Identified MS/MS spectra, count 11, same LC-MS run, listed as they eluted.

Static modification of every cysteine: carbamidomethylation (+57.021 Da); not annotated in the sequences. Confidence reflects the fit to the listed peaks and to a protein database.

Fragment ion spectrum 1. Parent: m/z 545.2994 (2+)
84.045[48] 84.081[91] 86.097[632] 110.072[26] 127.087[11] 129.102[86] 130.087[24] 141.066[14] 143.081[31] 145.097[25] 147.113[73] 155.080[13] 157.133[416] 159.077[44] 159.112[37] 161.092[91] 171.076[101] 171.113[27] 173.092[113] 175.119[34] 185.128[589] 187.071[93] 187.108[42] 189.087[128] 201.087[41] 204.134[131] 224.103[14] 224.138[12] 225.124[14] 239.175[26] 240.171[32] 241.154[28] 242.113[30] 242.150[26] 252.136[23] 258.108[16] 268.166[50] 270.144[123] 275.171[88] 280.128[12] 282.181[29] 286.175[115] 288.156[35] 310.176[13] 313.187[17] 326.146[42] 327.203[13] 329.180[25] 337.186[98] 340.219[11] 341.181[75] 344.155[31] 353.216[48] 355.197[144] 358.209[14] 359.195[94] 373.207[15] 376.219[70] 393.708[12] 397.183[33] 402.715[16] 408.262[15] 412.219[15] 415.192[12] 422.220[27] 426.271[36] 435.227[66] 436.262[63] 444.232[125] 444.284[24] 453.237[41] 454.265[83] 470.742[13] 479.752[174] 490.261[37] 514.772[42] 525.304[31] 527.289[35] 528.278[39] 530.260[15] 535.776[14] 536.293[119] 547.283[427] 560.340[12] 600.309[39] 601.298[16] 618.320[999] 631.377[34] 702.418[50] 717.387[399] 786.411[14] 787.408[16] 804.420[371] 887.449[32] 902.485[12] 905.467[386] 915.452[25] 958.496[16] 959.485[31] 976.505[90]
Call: LATSVAGNTAGK (confidence 99%)
Chemical formula: C45H80N14O17 | Backbone bonds with an ion: 11 of 11 | Protein match: Transcription factor BTF3 (NEZAVI_LOCUS12639, A0A9P0MUR0) | Taxon: Nezara viridula
Fragment annotation: y7 (618.320); Imm-L/I (86.097); b2 (185.128); y6 (547.283); a2 (157.133); y8 (717.387); y10 (905.467); y9 (804.420); y11-H2O(2+) (479.752); b4-H2O (355.197); y2 (204.134); int. TS (189.087); y10-H2O(2+) (444.232); int. TSV-H2O (270.144); prec-H2O(2+) (536.293); b3 (286.175); int. AT (173.092); int. TS-H2O (171.076); y8(2+) (359.195); int. TS-CO (161.092); Imm-K-NH3 (84.081); y11 (976.505); y3 (275.171); y1-H2O (129.102); b5-H2O (454.265); y1 (147.113); y4 (376.219); b3-H2O (268.166); y2-NH3 (187.108); y10(2+) (453.237); y7-H2O (600.309); y5 (490.261); int. TSV (288.156); y10-H2O (887.449); int. AGNT (344.155); b6-H2O (525.304); y11-NH3 (959.485); int. VA (171.113); int. AT-CO (145.097); y1-NH3 (130.087); y7-NH3 (601.298); y9(2+) (402.715); y11-H2O (958.496); b4 (373.207); y6-NH3 (530.260); y4-H2O (358.209); y9-H2O (786.411); int. AT-H2O (155.080); y9-H2O(2+) (393.708)
Likely interfering peptide: GEAEAATIQAK/2 at m/z 544.78, with b2 (187.071); b3 (258.108); y5 (560.340); y6 (631.377); y7 (702.418)

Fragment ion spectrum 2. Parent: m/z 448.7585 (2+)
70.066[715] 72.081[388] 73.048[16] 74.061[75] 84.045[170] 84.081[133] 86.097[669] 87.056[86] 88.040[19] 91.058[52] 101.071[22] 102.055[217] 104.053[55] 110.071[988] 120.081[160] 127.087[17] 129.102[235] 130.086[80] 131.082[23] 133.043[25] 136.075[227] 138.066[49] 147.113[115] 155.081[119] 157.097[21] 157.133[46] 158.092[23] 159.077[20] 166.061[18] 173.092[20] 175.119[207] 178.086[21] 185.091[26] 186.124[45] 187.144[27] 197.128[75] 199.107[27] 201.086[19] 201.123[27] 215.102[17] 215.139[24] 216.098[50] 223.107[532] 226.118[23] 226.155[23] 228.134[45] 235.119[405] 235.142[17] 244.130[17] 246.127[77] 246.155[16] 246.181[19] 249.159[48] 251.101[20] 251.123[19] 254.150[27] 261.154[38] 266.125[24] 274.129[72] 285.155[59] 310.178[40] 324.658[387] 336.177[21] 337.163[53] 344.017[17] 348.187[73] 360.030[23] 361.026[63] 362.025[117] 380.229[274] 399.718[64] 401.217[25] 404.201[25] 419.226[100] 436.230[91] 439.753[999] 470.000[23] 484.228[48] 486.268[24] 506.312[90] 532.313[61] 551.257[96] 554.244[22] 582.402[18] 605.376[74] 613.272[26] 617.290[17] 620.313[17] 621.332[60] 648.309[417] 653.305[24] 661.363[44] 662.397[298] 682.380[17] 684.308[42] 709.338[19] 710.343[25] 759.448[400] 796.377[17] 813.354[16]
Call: HPGVFIAR (confidence 99%)
Chemical formula: C42H65N13O9 | Backbone bonds with an ion: 6 of 7 | Protein match: rRNA 2'-O-methyltransferase fibrillarin (NEZAVI_LOCUS6335, A0A9P0H6B4) | Taxon: Nezara viridula
Fragment annotation: prec-H2O(2+) (439.753); Imm-H (110.071); Imm-P (70.066); Imm-L/I (86.097); b2 (235.119); y7 (759.448); Imm-V (72.081); y6 (662.397); y7(2+) (380.229); int. GV-CO (129.102); y1 (175.119); Imm-F (120.081); int. PG (155.081); y4 (506.312); y5 (605.376); b3-H2O (274.129); int. PGV (254.150); int. PGVF (401.217); y1-NH3 (158.092); int. GV (157.097); int. PG-CO (127.087); y2 (246.155)

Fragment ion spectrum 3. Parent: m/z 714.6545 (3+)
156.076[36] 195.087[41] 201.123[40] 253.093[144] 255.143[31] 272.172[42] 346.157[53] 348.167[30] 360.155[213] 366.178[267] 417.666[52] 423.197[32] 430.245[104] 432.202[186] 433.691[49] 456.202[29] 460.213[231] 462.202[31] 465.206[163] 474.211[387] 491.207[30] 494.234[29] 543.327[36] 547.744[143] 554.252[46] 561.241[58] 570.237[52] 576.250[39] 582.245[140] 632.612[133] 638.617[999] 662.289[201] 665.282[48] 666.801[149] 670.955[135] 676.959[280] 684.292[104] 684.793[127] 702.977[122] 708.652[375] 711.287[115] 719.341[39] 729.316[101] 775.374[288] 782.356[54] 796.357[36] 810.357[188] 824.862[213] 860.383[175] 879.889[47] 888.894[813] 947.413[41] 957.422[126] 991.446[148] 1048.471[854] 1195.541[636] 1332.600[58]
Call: IDHGAGCVHFGTDLTECPR (confidence 99%)
Chemical formula: C89H136N28O30S2 | Backbone bonds with an ion: 16 of 18 | Protein match: Eukaryotic translation initiation factor 3 subunit A (NEZAVI_LOCUS12718, A0A9P0HMB6) | Taxon: Nezara viridula
Fragment annotation: y17(3+) (638.617); y9 (1048.471); y16(2+) (888.894); y10 (1195.541); b9(2+) (474.211); prec-H2O(3+) (708.652); y6 (775.374); y18(3+) (676.959); b3 (366.178); y14(2+) (824.862); y5 (662.289); b8 (810.357); y3 (432.202); y15(2+) (860.383); b9-H2O(2+) (465.206); y11(2+) (666.801); y8 (991.446); int. DH (253.093); b10(2+) (547.744); b13(2+) iso1 (684.793); y17(2+) (957.422); b7 (711.287); b13(2+) (684.292); y4 (561.241); y11 (1332.600); b15-H2O(2+) (782.356); y16-H2O(2+) (879.889); y2 (272.172); b9 (947.413); int. HG (195.087); a2 (201.123); b11(2+) (576.250); y13(2+) (796.357); b4 (423.197); y2-NH3 (255.143); b3-H2O (348.167); b5 (494.234)

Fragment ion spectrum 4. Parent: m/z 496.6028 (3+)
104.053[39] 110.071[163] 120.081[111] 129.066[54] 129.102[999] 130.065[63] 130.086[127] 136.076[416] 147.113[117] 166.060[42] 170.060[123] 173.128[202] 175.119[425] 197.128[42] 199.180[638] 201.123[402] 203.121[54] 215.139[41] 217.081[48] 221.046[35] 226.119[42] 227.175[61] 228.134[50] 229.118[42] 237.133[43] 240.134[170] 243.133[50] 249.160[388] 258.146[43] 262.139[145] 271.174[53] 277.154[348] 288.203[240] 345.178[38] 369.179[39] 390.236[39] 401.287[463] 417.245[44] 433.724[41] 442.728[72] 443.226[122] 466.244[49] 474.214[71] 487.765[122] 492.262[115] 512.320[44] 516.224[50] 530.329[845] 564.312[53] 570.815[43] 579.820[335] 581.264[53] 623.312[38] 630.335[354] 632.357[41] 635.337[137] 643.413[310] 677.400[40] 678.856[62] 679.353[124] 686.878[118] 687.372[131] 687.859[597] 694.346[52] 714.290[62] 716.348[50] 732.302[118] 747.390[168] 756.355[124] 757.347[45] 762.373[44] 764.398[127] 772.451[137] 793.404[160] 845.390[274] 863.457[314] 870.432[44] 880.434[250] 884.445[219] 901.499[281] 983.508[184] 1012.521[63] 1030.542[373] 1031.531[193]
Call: ISEKEEEIEIIR (confidence 99%)
Chemical formula: C64H110N16O24 | Backbone bonds with an ion: 11 of 11 | Protein match: Paramyosin (NEZAVI_LOCUS5173, A0A9P0EAR6) | Taxon: Nezara viridula
Fragment annotation: y4 (530.329); y11(2+) (687.859); y3 (401.287); y1 (175.119); b2 (201.123); y8 (1030.542); y9(2+) (579.820); y5 (643.413); y7 (901.499); b7 (845.390); y2 (288.203); a2 (173.128); y6 (772.451); y10-H2O(2+) (635.337); y8-H2O (1012.521); y11-H2O(2+) (678.856); y2-NH3 (271.174); b6 (716.348); y4-H2O (512.320); y9-H2O(2+) (570.815); int. SEK (345.178)
Likely interfering peptide: IIYLVHDELKDK/3 at m/z 495.95, with y1 (147.113); b2 (227.175); y2 (262.139); b3 (390.236); y5 (632.357); y6 (747.390); y7 (884.445); y8 (983.508)

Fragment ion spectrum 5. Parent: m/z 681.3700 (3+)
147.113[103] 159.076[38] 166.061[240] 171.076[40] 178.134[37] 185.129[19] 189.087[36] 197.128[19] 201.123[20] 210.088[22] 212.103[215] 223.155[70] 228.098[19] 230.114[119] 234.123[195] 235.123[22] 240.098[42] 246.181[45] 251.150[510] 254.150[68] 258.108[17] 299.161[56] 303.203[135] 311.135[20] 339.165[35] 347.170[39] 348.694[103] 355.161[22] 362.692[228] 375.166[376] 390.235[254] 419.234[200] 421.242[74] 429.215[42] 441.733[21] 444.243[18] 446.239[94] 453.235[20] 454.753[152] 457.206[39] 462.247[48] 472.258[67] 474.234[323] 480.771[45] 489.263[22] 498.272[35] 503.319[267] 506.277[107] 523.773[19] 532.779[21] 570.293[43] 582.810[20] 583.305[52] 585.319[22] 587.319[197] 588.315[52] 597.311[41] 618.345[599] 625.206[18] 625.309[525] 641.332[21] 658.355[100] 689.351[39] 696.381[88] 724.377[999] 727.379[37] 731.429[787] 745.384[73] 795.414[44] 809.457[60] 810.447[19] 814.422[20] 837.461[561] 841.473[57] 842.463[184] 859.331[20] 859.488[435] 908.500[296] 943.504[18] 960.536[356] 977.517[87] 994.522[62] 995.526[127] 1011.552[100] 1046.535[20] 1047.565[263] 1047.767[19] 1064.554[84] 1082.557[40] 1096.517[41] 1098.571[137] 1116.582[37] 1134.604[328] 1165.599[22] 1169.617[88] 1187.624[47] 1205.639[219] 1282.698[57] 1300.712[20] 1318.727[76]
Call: IHPNYVIASSTQIDLSGVK (confidence 99%)
Chemical formula: C91H148N24O29 | Backbone bonds with an ion: 16 of 18 | Protein match: Large ribosomal subunit protein eL6 (NEZAVI_LOCUS12975, A0A9P0HM39) | Taxon: Nezara viridula
Fragment annotation: b6 (724.377); y7 (731.429); y6 (618.345); b7 (837.461); b5 (625.309); b2 (251.150); y8 (859.488); int. PNY (375.166); y9 (960.536); y11 (1134.604); int. PNYV (474.234); b8 (908.500); y5 (503.319); y10 (1047.565); y4 (390.235); b6(2+) (362.692); y12 (1205.639); int. PN (212.103); b7(2+) (419.234); int. PNYVI (587.319); y8-NH3 (842.463); b8(2+) (454.753); y3 (303.203); b9 (995.526); int. TQ (230.114); y1 (147.113); int. PNYVIA (658.355); b8-NH3(2+) (446.239); a6 (696.381); b9-H2O (977.517); b10-H2O (1064.554); y13 (1318.727); y8-H2O(2+) (421.242); a2 (223.155); y9-NH3(2+) (472.258); y8-H2O (841.473); b11-H2O(2+) (583.305); b4 (462.247); y12-H2O (1187.624); y2 (246.181); y9(2+) (480.771); a5 (597.311); int. ST-H2O (171.076); b10 (1082.557); int. AS (159.076); y11-H2O (1116.582); int. ST (189.087); b9(2+) (498.272); b11-H2O (1165.599); b9-H2O(2+) (489.263); b10-H2O(2+) (532.779); int. LS (201.123); y13-H2O (1300.712); int. IA (185.129); y9-NH3 (943.504)

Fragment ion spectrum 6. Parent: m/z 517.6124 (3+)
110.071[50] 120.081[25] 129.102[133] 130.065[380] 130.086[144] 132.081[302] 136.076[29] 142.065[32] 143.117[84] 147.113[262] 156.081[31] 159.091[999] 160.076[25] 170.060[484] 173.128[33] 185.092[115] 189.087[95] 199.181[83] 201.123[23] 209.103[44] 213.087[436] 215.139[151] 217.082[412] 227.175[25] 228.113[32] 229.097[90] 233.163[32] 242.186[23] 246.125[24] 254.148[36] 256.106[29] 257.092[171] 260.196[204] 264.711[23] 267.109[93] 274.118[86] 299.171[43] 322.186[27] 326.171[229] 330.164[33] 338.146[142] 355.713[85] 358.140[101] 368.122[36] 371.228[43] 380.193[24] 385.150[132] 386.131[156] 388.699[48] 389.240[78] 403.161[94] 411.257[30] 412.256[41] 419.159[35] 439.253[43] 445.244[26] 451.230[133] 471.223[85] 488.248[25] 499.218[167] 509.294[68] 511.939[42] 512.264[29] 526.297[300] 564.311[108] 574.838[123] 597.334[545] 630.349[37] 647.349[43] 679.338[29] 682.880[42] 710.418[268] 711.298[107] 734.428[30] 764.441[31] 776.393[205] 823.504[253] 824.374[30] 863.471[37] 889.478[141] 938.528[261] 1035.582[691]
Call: WSEIPDLLAHEIK (confidence 99%)
Chemical formula: C72H111N17O21 | Backbone bonds with an ion: 12 of 12 | Protein match: 26S proteasome non-ATPase regulatory subunit 13 (NEZAVI_LOCUS14712, A0A9P0MYA0) | Taxon: Nezara viridula
Fragment annotation: Imm-W (159.091); y9 (1035.582); y5 (597.334); int. PD (213.087); int. SE (217.082); y4 (526.297); y6 (710.418); y1 (147.113); y8 (938.528); y7 (823.504); int. IPD (326.171); y2 (260.196); y1-NH3 (130.086); int. AHE (338.146); y1-H2O (129.102); int. LAHE (451.230); b3-H2O (385.150); y10(2+) (574.838); int. PD-CO (185.092); int. SE-CO (189.087); b3 (403.161); int. HE (267.109); b2 (274.118); y6(2+) (355.713); int. LL-CO (199.181); y3 (389.240); y9-H2O(2+) (509.294); Imm-H (110.071); int. AH (209.103); int. PDLLAH (647.349); y3-H2O (371.228); y5(2+) (299.171); int. IPDL (439.253); prec-NH3(3+) (511.939); y12(2+) (682.880); y7(2+) (412.256); y11-H2O(2+) (630.349); int. SEI (330.164); b2-H2O (256.106); int. LAH (322.186); int. LL (227.175); a2 (246.125); int. HEI (380.193); y2-H2O (242.186)

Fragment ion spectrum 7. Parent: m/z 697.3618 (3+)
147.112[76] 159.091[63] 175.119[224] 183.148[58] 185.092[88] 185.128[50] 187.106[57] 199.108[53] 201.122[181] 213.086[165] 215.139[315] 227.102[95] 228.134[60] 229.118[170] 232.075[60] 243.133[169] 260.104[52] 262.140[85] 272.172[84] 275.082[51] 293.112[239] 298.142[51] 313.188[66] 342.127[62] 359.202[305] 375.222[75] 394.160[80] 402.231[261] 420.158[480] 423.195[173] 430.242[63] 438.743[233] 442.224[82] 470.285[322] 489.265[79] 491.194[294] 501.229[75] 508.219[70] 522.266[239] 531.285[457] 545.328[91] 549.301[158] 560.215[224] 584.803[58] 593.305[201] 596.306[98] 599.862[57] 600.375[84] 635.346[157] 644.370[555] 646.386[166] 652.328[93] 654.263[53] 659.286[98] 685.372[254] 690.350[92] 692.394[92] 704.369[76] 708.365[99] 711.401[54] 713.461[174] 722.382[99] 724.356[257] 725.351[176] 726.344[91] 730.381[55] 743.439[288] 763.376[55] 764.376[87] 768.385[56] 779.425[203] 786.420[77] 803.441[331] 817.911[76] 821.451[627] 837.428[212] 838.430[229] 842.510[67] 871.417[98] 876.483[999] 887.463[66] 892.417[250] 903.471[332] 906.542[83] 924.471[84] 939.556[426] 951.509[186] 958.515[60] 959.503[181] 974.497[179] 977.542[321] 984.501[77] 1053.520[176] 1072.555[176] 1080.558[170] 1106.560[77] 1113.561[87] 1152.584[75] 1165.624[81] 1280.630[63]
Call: IGHDVLSVYETPSFGLLDK (confidence 99%)
Chemical formula: C96H148N22O30 | Backbone bonds with an ion: 14 of 18 | Protein match: Eukaryotic translation initiation factor 3 subunit B (NEZAVI_LOCUS9808, A0A9P0MS38) | Taxon: Nezara viridula
Fragment annotation: y8 (876.483); b8 (821.451); b8-H2O (803.441); y9 (977.542); b8-H2O(2+) (402.231); b5 (522.266); y8(2+) (438.743); y7 (779.425); y9-H2O (959.503); b4 (423.195); b6 (635.346); b7 (722.382); y6 (692.394); y5 (545.328); b10 (1113.561); b14-H2O(2+) (764.376); y2 (262.140); int. YET (394.160); y9(2+) (489.265); b9 (984.501); y10 (1106.560); y1 (147.112); b7-H2O (704.369); y3 (375.222)

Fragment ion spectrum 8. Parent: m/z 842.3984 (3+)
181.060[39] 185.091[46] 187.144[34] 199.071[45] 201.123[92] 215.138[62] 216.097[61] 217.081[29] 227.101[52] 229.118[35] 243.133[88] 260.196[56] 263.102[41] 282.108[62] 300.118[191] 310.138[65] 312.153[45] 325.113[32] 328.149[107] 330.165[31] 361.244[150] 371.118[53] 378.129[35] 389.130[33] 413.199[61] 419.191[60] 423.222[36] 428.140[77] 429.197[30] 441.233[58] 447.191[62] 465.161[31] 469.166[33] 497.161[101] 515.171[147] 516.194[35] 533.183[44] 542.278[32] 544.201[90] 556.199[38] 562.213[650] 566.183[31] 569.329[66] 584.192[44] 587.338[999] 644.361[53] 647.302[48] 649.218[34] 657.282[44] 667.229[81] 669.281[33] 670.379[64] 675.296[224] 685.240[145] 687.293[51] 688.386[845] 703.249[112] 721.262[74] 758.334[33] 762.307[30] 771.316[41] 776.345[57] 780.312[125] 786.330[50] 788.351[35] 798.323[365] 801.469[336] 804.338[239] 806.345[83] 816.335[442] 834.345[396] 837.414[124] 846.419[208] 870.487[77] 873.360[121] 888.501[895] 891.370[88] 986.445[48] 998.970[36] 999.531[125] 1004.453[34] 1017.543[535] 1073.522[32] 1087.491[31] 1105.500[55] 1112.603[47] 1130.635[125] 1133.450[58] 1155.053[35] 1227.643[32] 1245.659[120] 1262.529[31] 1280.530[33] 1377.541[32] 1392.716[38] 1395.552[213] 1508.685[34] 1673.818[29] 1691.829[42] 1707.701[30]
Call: ESGDGSSTLPSDFDLESLTPETLK (confidence 99%)
Chemical formula: C107H169N25O45 | Backbone bonds with an ion: 15 of 23 | Protein match: serine--tRNA ligase (NEZAVI_LOCUS10648, A0A9P0HH46) | Taxon: Nezara viridula
Fragment annotation: y5 (587.338); y8 (888.501); y6 (688.386); int. PSDFD (562.213); y9 (1017.543); b9-H2O (816.335); b9 (834.345); y7 (801.469); int. PSDFDL (675.296); b14 (1395.552); y15(2+) (846.419); int. PSD (300.118); y3 (361.244); b6-H2O (515.171); y9-H2O (999.531); y10 (1130.635); y15-H2O(2+) (837.414); y11 (1245.659); b8-H2O (703.249); int. TPE (328.149); int. SL (201.123); int. LE (243.133); a9 (806.345); y8-H2O (870.487); b5-H2O (428.140); b8 (721.262); y5-H2O (569.329); int. TPE-H2O (310.138); y6-H2O (670.379); int. TL (215.138); int. PSD-H2O (282.108); int. LPSD (413.199); int. LTPE (441.233); b12 (1133.450); y2 (260.196); b4-H2O (371.118); int. PE (227.101); int. PS (185.091); b2-H2O (199.071); int. LES-H2O (312.153); b6 (533.183); y15 (1691.829); int. DF (263.102); y12 (1392.716); y22(2+) (1155.053); int. DFD (378.129); int. DL (229.118); int. TL-CO (187.144); b4 (389.130); b13 (1280.530); y11-H2O (1227.643); b14-H2O (1377.541); int. SDFD (465.161); int. LES (330.165); int. TPET (429.197); y15-H2O (1673.818); b2 (217.081)

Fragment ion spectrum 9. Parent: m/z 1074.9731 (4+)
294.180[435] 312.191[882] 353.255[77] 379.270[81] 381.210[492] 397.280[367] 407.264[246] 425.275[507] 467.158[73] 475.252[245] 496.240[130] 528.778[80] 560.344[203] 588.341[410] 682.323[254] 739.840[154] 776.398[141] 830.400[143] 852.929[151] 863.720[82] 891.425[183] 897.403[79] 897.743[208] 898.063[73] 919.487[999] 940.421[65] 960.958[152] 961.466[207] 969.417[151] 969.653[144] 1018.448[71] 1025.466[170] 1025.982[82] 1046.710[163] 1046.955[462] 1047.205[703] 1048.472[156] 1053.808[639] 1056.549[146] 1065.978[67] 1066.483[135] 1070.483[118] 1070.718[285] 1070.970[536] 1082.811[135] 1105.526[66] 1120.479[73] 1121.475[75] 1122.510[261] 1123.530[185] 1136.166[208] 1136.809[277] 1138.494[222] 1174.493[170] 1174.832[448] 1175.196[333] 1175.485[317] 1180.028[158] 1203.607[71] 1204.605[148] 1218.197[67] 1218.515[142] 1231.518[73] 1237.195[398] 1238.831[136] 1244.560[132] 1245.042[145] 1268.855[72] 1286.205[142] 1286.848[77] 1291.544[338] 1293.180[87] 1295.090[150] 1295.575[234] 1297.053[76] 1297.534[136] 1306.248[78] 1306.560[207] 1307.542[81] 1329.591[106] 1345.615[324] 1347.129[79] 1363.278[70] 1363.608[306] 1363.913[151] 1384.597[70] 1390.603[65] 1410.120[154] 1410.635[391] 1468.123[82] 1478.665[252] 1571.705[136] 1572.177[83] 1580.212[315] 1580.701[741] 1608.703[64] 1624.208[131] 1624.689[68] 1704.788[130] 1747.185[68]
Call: LPTIYGMDCSPGWETTEDGHETDLIDCFHPNIVDYAK (confidence 99%)
Chemical formula: C188H274N46O64S3 | Backbone bonds with an ion: 25 of 36 | Protein match: GH26 domain-containing protein (NEZAVI_LOCUS687, A0A9P0E6F0) | Taxon: Nezara viridula
Fragment annotation: y8 (919.487); b3 (312.191); y27(2+) iso1 (1580.701); y36(4+) iso2 (1047.205); y27(3+) (1053.808); prec-NH3(4+) iso1 (1070.970); b4 (425.275); y3 (381.210); y36(4+) iso1 (1046.955); y30(3+) iso1 (1174.832); b3-H2O (294.180); b5 (588.341); y32(3+) (1237.195); a4 (397.280); y33(3+) (1291.544); y23(2+) (1345.615); y27(2+) (1580.212); prec-NH3(4+) (1070.718); y19(2+) (1122.510); y11(2+) (682.323); b13 (1478.665); b4-H2O (407.264); int. PTIY (475.252); b10 (1138.494); y23(3+) iso1 (897.743); y29(3+) (1136.166); y16(2+) iso1 (961.466); a5 (560.344); b8 (891.425); y17(2+) (1025.466); y30(3+) (1174.493); y36(4+) (1046.710); y20(2+) (1180.028); b25(2+) (1410.120); y12(2+) (739.840); y16(2+) (960.958); y14(2+) (852.929); y22(2+) (1295.090); y9 (1056.549); b7 (776.398); y27-NH3(2+) (1571.705); y28(3+) (1082.811); y21(2+) (1244.560); y4 (496.240); prec-H2O(4+) (1070.483); y22(3+) (863.720); y9(2+) (528.778); y23(3+) (897.403); b34(3+) (1306.248); b23(2+) (1297.053); b10-H2O iso1 (1121.475); int. YGMD (467.158); b10-H2O (1120.479); y10 (1203.607); y31(3+) (1218.197); y24(3+) (940.421)

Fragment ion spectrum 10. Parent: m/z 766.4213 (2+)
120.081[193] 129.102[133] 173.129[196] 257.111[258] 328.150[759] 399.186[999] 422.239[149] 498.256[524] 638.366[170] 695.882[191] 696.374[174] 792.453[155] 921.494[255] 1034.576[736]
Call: [Acetyl]-VDAAVLEKLEAGFK (confidence 99%)
Chemical formula: C70H114N16O22 | Backbone bonds with an ion: 8 of 13 | Protein match: arginine kinase (NEZAVI_LOCUS9930, A0A9P0HFA5) | Taxon: Nezara viridula
Fragment annotation: b4 (399.186); b3 (328.150); y9 (1034.576); b5 (498.256); b2 (257.111); y8 (921.494); Imm-F (120.081); y13(2+) (695.882); y12(2+) (638.366); y7 (792.453); y4 (422.239); y1-H2O (129.102)

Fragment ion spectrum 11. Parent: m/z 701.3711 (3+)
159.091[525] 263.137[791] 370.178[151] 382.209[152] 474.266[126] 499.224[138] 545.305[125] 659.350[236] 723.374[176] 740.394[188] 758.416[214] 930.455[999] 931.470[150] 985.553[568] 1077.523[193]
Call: EANIQALIATFGDVNAAVER (confidence 90%)
Chemical formula: C91H148N26O31 | Backbone bonds with an ion: 7 of 19 | Protein match: Ubiquilin-like protein (NEZAVI_LOCUS15562, A0A9P0HUB6) | Taxon: Nezara viridula
Fragment annotation: y9 (930.455); y6 (659.350); y7 (758.416); y10 (1077.523); b7 (740.394); b7-NH3 (723.374); y4 (474.266); y5 (545.305)

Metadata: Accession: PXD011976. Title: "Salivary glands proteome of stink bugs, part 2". Source organism: Nezara viridula. Salivary glands from four mature females dissected, crushed and sonicated in extraction buffer; reduced, alkylated, cleaned up with a 2D Clean-Up Kit, digested in solution with trypsin; LC-MS/MS on Q Exactive Plus, positive ion mode. Protein digestion was performed with trypsin. Spectrometer: Q Exactive Plus.